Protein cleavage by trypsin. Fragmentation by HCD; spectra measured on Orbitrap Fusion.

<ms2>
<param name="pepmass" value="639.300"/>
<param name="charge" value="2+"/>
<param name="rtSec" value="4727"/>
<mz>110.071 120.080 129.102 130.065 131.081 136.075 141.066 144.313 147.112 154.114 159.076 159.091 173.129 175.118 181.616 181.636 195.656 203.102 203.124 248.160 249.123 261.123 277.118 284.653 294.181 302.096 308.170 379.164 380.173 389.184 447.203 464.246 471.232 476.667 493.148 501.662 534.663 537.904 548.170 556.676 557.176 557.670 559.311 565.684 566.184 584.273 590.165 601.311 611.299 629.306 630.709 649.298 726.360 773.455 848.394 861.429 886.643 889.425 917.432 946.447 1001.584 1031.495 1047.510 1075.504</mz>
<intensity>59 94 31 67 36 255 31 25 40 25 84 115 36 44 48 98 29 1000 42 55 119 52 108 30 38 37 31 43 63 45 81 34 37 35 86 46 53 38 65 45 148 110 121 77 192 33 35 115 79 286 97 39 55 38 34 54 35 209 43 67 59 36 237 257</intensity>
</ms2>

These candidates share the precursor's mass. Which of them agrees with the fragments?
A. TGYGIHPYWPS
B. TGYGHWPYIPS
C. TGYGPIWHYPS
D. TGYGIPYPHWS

Best fit: A
b and y ions matched in the spectrum: 9 for A, 4 for B, 4 for C and 2 for D.

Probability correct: 99%
Marked peaks:
110.071	H immonium
131.081	a2
136.075	Y immonium
141.066	b2-H2O
159.076	b2
159.091	W immonium
203.102	y2
261.123	internal-PY
379.164	b4
389.184	y3
447.203	internal-PYW
601.311	a6
611.299	b6-H2O
629.306	b6
649.298	y5
726.360	b7
861.429	a8
889.425	b8
1047.510	a9
1075.504	b9